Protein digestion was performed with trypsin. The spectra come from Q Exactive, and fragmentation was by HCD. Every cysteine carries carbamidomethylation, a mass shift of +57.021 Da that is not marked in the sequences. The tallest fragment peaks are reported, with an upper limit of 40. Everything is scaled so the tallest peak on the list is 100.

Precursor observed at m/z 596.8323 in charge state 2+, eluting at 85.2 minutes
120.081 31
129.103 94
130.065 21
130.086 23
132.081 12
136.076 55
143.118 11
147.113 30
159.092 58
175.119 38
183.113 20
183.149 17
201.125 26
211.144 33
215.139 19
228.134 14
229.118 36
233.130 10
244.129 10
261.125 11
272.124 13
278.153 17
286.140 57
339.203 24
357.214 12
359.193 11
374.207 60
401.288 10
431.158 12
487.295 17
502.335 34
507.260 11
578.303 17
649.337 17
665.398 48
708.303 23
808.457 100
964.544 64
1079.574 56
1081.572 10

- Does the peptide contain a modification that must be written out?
  Yes. The peptide carries the following: methylation on E5.

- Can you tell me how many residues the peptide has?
  It has 10 residues.

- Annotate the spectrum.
  y1 (175.119), y3 (401.288), y4 (502.335), y5 (665.398), y6 (808.457), y8 (964.544), y9 (1079.574), b2 (229.118), b3 (286.140), a2 (201.125), internal-TI (215.139), internal-DGV (272.124), Imm-Y (136.076)

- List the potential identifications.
  IDGVE(me)YTILR (90%)

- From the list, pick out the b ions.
  b2 and b3.

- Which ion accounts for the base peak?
  The peak at m/z 808.457 is the ion y6, which here means the last 6 residues (EYTILR), charge 1+.